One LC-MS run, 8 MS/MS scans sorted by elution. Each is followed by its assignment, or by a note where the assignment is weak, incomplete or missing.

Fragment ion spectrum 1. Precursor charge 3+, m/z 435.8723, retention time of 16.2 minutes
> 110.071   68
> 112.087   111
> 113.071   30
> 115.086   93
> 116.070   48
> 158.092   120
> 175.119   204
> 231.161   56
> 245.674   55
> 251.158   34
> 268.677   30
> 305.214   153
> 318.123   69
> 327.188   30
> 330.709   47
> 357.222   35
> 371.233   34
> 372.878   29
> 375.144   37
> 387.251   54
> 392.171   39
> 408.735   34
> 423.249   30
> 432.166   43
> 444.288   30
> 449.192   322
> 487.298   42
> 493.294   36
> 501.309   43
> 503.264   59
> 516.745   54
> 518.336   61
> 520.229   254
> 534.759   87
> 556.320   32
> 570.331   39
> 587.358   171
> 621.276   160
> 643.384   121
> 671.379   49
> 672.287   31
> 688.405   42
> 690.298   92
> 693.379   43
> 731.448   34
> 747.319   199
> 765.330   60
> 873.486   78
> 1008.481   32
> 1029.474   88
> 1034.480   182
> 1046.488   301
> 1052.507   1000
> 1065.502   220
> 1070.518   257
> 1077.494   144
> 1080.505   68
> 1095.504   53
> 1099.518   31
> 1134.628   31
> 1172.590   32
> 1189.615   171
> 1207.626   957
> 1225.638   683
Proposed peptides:
  (+304.21)-RGS(+79.97)TAGGC(+57.02)R 98%
Chemical formula: C41[13C]7H86N17[15N]2O19PS
Explained intensity: 30%
Annotated peaks:
ion	m/z
imm. R-NH3	112.087
y(1)-NH3	158.092
y(1)	175.119
b(1)^2	231.161
b(2)-NH3^2	251.158
cleaved tag	305.214
y(2)-NH3	318.123
y(3)-NH3	375.144
y(3)	392.171
b(6)-H3PO4^2	408.735
y(4)-NH3	432.166
y(4)	449.192
b(2)-NH3	501.309
b(2)	518.336
y(5)	520.229
b(3)-H3PO4	587.358
y(6)	621.276
b(4)-H3PO4	688.405
y(7)-H3PO4	690.298
y(8)-H3PO4	747.319
b(7)-H3PO4	873.486

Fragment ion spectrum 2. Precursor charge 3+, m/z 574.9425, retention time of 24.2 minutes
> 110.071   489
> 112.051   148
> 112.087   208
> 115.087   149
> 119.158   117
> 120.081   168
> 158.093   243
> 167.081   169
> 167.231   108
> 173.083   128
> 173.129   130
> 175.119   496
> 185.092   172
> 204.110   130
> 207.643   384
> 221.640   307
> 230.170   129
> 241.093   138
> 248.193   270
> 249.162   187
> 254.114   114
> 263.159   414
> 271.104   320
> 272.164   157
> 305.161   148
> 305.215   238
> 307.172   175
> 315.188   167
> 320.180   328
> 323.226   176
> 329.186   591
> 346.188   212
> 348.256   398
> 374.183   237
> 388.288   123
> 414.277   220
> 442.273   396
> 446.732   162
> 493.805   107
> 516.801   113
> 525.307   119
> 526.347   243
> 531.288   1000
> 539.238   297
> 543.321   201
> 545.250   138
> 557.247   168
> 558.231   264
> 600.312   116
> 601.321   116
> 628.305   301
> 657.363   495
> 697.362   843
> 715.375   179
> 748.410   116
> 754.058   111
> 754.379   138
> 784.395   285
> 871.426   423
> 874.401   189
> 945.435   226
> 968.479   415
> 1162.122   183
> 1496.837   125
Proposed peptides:
  (+304.21)-HTNPSS(+79.97)PSPGTRT 55%
  (+304.21)-HTNPSSPS(+79.97)PGTRT 40%
The peaks do not settle the modification site.
Protein: Transforming growth factor, beta receptor associated protein 1 (Tgfbrap1, A0A0G2JV19)
Annotated peaks (first sequence):
ion	m/z
imm. H	110.071
imm. R-NH3	112.087
PS-H2O internal	167.081
PS internal	185.092
b(1)^2	221.640
b(2)-H2O^2	263.159
b(2)^2	272.164
cleaved tag	305.215
b(3)-H2O^2	320.180
b(3)^2	329.186
a(1)	414.277
b(1)	442.273
b(2)-H2O	525.307
y(5)	531.288
b(2)	543.321
y(6)-H2O	600.312
b(3)	657.363
y(7)-H2O	697.362
y(7)	715.375
y(8)-H3PO4	784.395
y(9)-H3PO4	871.426
y(10)-H3PO4	968.479

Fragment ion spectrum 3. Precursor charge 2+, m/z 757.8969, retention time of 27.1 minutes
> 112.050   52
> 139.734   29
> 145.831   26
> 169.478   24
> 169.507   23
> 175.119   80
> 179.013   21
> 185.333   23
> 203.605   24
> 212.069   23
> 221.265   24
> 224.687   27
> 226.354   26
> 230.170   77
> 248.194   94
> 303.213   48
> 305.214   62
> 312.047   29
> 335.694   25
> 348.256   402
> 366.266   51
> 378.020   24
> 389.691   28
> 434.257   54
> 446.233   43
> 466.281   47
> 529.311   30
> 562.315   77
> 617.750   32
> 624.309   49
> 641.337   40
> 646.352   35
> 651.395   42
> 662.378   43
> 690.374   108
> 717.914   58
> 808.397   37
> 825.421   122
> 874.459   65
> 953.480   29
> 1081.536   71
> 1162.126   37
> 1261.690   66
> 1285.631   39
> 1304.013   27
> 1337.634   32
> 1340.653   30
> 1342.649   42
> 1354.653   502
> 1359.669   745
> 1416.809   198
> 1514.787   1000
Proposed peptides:
  (+304.21)-EQQPSPGPAGSR 90%
Chemical formula: C57[13C]7H104N18[15N]2O22
Explained intensity: 37%
Annotated peaks:
ion	m/z
y(1)	175.119
cleaved tag	305.214
b(1)	434.257
b(2)	562.315
y(7)-NH3	624.309
y(7)	641.337
a(3)	662.378
b(3)	690.374
y(9)-NH3	808.397
y(9)	825.421
b(5)	874.459
y(10)	953.480
y(11)	1081.536
precursor	1514.787

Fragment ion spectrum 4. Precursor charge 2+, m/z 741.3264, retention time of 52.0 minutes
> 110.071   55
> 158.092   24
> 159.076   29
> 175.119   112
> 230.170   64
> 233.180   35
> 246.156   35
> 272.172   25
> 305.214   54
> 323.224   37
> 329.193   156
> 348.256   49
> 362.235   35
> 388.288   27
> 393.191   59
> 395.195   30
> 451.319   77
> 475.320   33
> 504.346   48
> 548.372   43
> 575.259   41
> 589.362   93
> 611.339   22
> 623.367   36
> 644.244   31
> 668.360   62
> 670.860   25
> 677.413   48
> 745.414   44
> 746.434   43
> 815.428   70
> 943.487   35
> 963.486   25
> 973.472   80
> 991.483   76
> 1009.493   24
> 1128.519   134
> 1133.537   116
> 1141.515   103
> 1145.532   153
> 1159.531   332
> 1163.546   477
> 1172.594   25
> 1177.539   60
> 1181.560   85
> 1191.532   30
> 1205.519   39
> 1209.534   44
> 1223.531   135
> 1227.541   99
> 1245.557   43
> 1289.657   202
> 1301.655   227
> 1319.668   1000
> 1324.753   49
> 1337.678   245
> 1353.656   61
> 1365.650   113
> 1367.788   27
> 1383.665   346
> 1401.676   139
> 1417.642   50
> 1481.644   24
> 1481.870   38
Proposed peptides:
  (+304.21)-GLNSS(+79.97)MDM(+15.99)AR 45%
  (+304.21)-GLNS(+79.97)SMDM(+15.99)AR 45%
The peaks do not settle the modification site.
Protein: Ras/Rap GTPase-activating protein SynGAP (Syngap1, Q9QUH6)
Annotated peaks (first sequence):
ion	m/z
y(1)-NH3	158.092
y(1)	175.119
y(2)	246.156
cleaved tag	305.214
y(3)-CH4SO	329.193
b(1)	362.235
y(3)	393.191
b(2)	475.320
y(5)-CH4SO	575.259
b(3)	589.362
b(5)-H3PO4	745.414
b(7)-H3PO4	991.483
precursor	1481.644

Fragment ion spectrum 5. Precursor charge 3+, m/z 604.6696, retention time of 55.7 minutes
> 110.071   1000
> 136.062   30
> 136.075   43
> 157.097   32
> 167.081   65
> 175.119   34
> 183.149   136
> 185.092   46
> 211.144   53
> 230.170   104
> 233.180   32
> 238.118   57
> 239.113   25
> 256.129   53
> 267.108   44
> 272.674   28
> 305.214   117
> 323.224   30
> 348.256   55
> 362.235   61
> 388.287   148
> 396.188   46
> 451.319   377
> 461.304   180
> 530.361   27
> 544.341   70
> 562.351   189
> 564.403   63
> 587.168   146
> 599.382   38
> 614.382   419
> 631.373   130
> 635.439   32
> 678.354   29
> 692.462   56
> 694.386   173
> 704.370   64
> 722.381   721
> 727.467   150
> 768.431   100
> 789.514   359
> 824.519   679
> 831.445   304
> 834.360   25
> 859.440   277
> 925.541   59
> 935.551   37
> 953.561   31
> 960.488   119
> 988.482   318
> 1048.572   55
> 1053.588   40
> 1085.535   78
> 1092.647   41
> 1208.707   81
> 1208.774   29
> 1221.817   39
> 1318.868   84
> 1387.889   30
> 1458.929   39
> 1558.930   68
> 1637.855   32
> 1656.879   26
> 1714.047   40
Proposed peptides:
  (+304.21)-GVTC(+57.02)HEPLYK(+304.21) 99%
Chemical formula: C69[13C]14H132N16[15N]4O22S
Explained intensity: 70%
Protein: Contactin-associated protein 1 (Cntnap1, P97846)
Annotated peaks:
ion	m/z
imm. H	110.071
imm. Y	136.075
PL-CO internal	183.149
PL internal	211.144
HE-CO internal	239.113
HE internal	267.108
cleaved tag	305.214
b(1)	362.235
y(1)	451.319
b(2)	461.304
b(3)-H2O	544.341
b(3)	562.351
y(2)	614.382
a(4)	694.386
b(4)-H2O	704.370
b(4)	722.381
y(3)	727.467
y(4)	824.519
a(5)	831.445
b(5)	859.440
y(5)-H2O	935.551
y(5)	953.561
a(6)	960.488
b(6)	988.482
b(7)	1085.535

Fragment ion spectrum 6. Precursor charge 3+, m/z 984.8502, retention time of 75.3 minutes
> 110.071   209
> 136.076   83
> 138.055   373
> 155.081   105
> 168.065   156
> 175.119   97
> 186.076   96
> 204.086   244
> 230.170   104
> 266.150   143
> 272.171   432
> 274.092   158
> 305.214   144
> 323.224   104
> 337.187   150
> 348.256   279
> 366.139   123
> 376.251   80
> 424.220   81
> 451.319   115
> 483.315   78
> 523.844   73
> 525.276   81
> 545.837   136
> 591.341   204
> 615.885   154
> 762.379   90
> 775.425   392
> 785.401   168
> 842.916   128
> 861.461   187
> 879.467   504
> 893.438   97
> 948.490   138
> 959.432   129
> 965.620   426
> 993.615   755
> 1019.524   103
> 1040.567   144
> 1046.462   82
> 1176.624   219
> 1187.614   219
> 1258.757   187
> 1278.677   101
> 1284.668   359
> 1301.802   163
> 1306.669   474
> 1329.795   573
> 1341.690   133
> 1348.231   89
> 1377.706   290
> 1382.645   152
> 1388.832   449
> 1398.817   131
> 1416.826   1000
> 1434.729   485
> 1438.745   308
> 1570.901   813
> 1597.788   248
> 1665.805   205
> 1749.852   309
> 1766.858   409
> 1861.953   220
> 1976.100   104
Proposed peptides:
  (+304.21)-RAPPGPLPPAASPGPPAASPPAAPSS(+79.97)PR 85%
  (+304.21)-RAPPGPLPPAASPGPPAASPPAAPS(+79.97)SPR 10%
  (+304.21)-RAPPGPLPPAASPGPPAAS(+79.97)PPAAPSSPR 5%
The peaks do not settle the modification site.
Chemical formula: C123[13C]7H208N35[15N]2O39P
Explained intensity: 53%
Protein: Potassium/sodium hyperpolarization-activated cyclic nucleotide-gated channel 2 (Hcn2, Q9JKA9)
Annotated peaks (first sequence):
ion	m/z
PG internal	155.081
y(1)	175.119
APP internal	266.150
y(2)	272.171
cleaved tag	305.214
PPAA internal	337.187
PPAAS internal	424.220
y(5)-H3PO4	525.276
b(8)^2	545.837
y(9)-H3PO4	861.461
y(10)-H3PO4	948.490
y(9)	959.432
a(7)	965.620
b(7)	993.615
y(11)-H3PO4	1019.524
y(10)	1046.462
y(13)-H3PO4	1187.614
b(10)	1258.757
y(14)-H3PO4	1284.668
a(11)	1301.802
b(11)	1329.795
y(15)-H3PO4	1341.690
y(14)	1382.645
a(12)	1388.832
b(12)-H2O	1398.817
b(12)	1416.826
y(16)-H3PO4	1438.745
b(14)	1570.901
y(21)-H3PO4	1861.953
b(19)-H2O	1976.100

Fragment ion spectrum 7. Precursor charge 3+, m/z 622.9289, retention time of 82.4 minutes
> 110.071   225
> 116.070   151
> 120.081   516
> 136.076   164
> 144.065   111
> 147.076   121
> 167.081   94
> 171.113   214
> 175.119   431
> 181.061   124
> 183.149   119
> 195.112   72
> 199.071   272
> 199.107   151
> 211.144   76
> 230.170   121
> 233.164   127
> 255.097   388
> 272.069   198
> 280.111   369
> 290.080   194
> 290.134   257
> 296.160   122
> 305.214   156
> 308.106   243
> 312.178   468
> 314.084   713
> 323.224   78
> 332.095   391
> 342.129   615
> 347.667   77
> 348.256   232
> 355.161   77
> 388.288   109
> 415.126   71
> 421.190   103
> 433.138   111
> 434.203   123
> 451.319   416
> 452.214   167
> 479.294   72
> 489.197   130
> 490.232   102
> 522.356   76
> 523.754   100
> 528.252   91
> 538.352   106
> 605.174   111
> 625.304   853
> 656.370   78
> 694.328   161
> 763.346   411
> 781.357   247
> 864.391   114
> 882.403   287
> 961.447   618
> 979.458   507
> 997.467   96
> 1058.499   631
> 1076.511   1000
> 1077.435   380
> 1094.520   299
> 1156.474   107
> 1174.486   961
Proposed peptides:
  (+42.01)-TEC(+57.02)FLPPTSS(+79.97)PSEHR 98%
Chemical formula: C76H116N21O30PS
Explained intensity: 56%
Annotated peaks:
ion	m/z
imm. H	110.071
a(1)	116.070
imm. F	120.081
b(1)	144.065
PT-CO internal	171.113
y(1)	175.119
LP-CO internal	183.149
PP internal	195.112
PT internal	199.107
LP internal	211.144
b(2)-H2O	255.097
EC(+57.02)-H2O internal	272.069
C(+57.02)F-CO internal	280.111
EC(+57.02) internal	290.080
PPT internal	296.160
C(+57.02)F internal	308.106
y(2)	312.178
y(6)-H3PO4^2	347.667
b(3)-H2O	415.126
C(+57.02)FL internal	421.190
b(3)	433.138
y(9)-H3PO4^2	490.232
y(4)	528.252
y(5)	625.304
y(6)-H3PO4	694.328
y(7)-H3PO4	781.357
y(8)-H3PO4	882.403
y(9)-H3PO4	979.458
y(10)-H3PO4	1076.511
y(9)	1077.435
y(10)-H2O	1156.474
y(10)	1174.486

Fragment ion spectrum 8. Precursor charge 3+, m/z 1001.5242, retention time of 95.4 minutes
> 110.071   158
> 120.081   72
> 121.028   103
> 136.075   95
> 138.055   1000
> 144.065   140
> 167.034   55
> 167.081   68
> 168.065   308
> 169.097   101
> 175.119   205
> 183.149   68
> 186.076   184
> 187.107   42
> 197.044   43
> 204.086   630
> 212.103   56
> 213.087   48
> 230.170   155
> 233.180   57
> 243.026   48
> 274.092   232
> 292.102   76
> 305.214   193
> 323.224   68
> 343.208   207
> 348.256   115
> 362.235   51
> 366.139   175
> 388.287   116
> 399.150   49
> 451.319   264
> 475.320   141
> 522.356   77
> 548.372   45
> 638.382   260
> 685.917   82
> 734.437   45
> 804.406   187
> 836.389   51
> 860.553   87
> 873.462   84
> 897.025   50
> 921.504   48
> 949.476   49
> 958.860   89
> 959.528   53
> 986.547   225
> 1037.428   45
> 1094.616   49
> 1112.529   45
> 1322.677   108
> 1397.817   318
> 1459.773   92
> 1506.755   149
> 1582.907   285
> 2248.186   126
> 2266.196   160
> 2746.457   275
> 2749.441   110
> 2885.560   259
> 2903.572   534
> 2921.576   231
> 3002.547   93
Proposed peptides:
  (+304.21)-GLYPGSSK(+304.21)PSPIYISSYSS(+79.97)PAR 55%
  (+304.21)-GLYPGSSK(+304.21)PSPIYIS(+79.97)SYSSPAR 15%
  (+304.21)-GLYPGSSK(+304.21)PSPIYISS(+79.97)YSSPAR 15%
  (+304.21)-GLYPGSSK(+304.21)PSPIYISSYS(+79.97)SPAR 10%
The peaks do not settle the modification site.
Annotated peaks (first sequence):
ion	m/z
imm. Y	136.075
y(1)	175.119
cleaved tag	305.214
y(3)	343.208
b(1)	362.235
b(2)	475.320
b(3)	638.382
y(8)-H3PO4	836.389
b(12)^2	897.025
y(9)-H3PO4	949.476
y(10)-H3PO4	1112.529
y(12)-H3PO4	1322.677
y(14)-H3PO4	1506.755
b(10)	1582.907
precursor	3002.547

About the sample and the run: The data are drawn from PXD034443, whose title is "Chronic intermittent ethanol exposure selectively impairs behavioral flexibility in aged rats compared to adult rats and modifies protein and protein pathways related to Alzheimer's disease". The analysed material came from Rattus norvegicus. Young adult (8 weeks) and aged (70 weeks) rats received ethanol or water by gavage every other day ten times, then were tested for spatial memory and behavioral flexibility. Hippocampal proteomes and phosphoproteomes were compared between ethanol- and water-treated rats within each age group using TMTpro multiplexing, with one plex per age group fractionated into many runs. The sample: material: hippocampus; time: aged (70 weeks old at start); extract: phosphopeptide enrichment; tmt mix: ethanol gavage and water gavage rats; fraction: 4. Proteolysis was carried out with trypsin. The mass spectrometer was Q Exactive HF.